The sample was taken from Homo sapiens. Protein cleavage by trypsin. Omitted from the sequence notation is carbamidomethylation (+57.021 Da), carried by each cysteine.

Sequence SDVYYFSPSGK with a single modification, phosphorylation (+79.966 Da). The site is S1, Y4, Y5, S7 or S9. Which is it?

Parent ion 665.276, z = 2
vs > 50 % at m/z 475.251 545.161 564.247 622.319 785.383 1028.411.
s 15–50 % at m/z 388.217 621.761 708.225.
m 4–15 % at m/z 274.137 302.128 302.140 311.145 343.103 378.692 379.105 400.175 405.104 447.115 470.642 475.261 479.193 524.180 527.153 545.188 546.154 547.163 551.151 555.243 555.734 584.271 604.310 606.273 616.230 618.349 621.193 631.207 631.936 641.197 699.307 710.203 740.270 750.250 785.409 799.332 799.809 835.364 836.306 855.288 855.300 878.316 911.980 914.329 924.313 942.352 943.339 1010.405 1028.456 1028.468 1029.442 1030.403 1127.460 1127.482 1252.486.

With the modification on Y4 there is a fit to b(4) at 545.161 and y(7) at 785.383; with it on Y5 there is not. Putting the modification on Y4 matches y(9)^2+ at 564.247, y(10)^2+ at 621.761 and y(8) at 1028.411; putting it on S1 does not. It is Y4, and not S7, that fits y(5) at 475.251, b(4) at 545.161 and y(7) at 785.383. The site is Y4: SDVY[Phospho]YFSPSGK.

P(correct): 0.99
Peaks accounted for:
274.137	a(3)
302.140	b(3)
343.103	int(VY[Phospho])
388.217	y(4)
475.251	y(5)
527.153	b(4)-18
545.161	b(4)
555.243	y(9)-18^2+
555.734	y(9)-17^2+
564.247	y(9)^2+
604.310	y(6)-18
621.193	int(DVY[Phospho]Y)
621.761	y(10)^2+
622.319	y(6)
641.197	int(Y[Phospho]YFS)
708.225	b(5)
785.383	y(7)
855.300	b(6)
924.313	b(7)-18
1010.405	y(8)-18
1028.411	y(8)
1127.482	y(9)